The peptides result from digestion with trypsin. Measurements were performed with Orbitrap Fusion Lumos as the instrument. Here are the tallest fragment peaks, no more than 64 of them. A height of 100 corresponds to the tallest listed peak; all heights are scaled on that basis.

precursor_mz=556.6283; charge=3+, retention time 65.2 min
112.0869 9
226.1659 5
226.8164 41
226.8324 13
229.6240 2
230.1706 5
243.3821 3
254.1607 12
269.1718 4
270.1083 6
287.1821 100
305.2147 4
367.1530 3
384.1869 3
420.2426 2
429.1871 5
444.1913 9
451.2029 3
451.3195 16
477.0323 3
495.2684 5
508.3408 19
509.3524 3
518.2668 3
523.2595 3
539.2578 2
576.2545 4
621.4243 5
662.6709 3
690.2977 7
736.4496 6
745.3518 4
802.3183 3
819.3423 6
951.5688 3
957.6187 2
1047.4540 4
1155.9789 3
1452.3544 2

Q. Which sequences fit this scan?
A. HGYAFNELDLGK[TMTpro] 99%

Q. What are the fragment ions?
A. 226.1659 -> y1 2+, 305.2147 -> whole tag, 429.1871 -> b4, 451.3195 -> y1, 508.3408 -> y2, 576.2545 -> b5, 621.4243 -> y3, 690.2977 -> b6, 736.4496 -> y4, 802.3183 -> b7-NH3, 819.3423 -> b7, 1047.4540 -> b9

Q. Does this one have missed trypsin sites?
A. Count: 0.

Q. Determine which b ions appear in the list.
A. b4, b5, b6, b7 and b9.

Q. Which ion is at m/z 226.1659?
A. m/z 226.1659 is y1 2+: the last residue (K), charge 2+.

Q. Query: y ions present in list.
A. y1, y2, y3 and y4.